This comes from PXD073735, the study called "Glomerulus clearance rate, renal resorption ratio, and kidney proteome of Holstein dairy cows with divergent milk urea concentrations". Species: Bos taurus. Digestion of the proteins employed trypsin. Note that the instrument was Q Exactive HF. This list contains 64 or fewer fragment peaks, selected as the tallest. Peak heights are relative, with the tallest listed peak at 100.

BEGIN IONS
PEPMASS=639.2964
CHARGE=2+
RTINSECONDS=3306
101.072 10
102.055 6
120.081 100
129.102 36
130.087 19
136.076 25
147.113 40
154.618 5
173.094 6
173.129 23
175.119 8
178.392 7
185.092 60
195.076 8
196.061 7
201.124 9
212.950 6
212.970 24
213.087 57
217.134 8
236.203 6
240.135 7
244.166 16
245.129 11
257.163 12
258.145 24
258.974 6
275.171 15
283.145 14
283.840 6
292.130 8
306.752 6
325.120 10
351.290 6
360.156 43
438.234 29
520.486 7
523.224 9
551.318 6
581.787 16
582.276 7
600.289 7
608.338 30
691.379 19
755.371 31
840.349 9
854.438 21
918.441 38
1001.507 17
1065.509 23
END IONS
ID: DPFYM(ox)GLYQK [almost certain]
Mods: oxidation on M5
Chemical formula: C60H84N12O17S
Mass error: -1.2 ppm
Bond coverage: 9 of 9
Neutral mass: 1276.578 Da
Residues the ladder does not order: none
Peak identities:
ion	m/z
Imm-Q	101.072
Imm-F	120.081
y1-H2O	129.102
y1-NH3	130.087
Imm-Y	136.076
y1	147.113
a2	185.092
b2-H2O	195.076
b2	213.087
int(PF-CO)	217.134
int(PF)	245.129
y2-H2O	257.163
y2-NH3	258.145
y2	275.171
int(YQ)	292.130
b3	360.156
y3	438.234
b4	523.224
y4	551.318
y9^2	581.787
y5	608.338
y6-CH4SO	691.379
y6	755.371
b7	840.349
y7-CH4SO	854.438
y7	918.441
y8-CH4SO	1001.507
y8	1065.509